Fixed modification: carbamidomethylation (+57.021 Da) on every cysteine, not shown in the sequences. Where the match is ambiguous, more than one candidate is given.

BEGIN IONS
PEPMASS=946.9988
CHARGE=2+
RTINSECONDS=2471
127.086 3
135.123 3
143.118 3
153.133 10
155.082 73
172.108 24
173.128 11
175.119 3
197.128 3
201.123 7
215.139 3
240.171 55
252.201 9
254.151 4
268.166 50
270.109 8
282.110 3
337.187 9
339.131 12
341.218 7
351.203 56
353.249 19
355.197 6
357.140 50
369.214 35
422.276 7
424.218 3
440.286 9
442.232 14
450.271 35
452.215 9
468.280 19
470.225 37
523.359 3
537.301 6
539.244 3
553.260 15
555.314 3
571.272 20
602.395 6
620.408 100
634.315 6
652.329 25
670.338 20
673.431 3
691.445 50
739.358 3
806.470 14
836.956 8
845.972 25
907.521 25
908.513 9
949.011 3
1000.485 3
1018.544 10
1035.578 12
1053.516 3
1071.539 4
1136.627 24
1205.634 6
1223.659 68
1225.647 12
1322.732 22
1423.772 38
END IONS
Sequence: SDPGITVSTQTDAPGLTVK(+6.02) [high, 99%]
PTMs: a heavy SILAC label on K19
Monoisotopic mass: 1891.9834 Da
Backbone bonds with an ion: 15 of 18
Source protein: MORC family CW-type zinc finger protein 3 (Morc3, F7BJB9)
Position in protein: 639-657
Protein's organism: Mus musculus
Precursor neutral mass: 1891.983 Da
Fragment ions: 153.13 is y1, 252.20 is y2, 353.25 is y3, 523.36 is y5, 620.41 is y6, 691.45 is y7, 806.47 is y8, 907.52 is y9, 1035.58 is y10, 1136.63 is y11, 1223.66 is y12, 1322.73 is y13, 1423.77 is y14, 845.97 is y17^2, 357.14 is b4, 470.23 is b5, 571.27 is b6, 670.34 is b7, 135.12 is y1-H2O, 602.40 is y6-H2O, 673.43 is y7-H2O, 1018.54 is y10-NH3, 282.11 is b3-H2O, 339.13 is b4-H2O, 452.22 is b5-H2O, 553.26 is b6-H2O, 652.33 is b7-H2O, 739.36 is b8-H2O, 442.23 is a5, 127.09 is PG-CO internal, 155.08 is PG internal, 173.13 is TV-CO internal, 197.13 is IT-H2O internal, 201.12 is TV internal, 215.14 is IT internal, 268.17 is PGI internal, 270.11 is DPG internal, 369.21 is PGIT internal, 468.28 is PGITV internal, 555.31 is PGITVS internal

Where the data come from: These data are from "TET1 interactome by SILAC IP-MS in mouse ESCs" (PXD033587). Sampled organism(s): Mus musculus. The study asks whether TET1 has catalytic activity-independent functions at bivalent genes in mouse embryonic stem cells by mapping its protein interactome. FLAG-tagged TET1 immunoprecipitates were compared with empty-vector immunoprecipitates by SILAC, in two label-swapped biological replicates. FLAG immunoprecipitation, SDS elution, SDS-PAGE with 5-7 gel slices per lane, trypsin digestion; nano reverse-phase C18 LC, LTQ-Orbitrap Velos with CID; SILAC light versus heavy (Lys6 or Lys8/Arg10) label swap. Conditions of this sample: material: embryonic stem cells; silac mix: Tet1 FLAG IP (light) vs empty vector IP (heavy). For digestion, trypsin was used. MS2 spectra: HCD, acquired on LTQ Orbitrap Velos.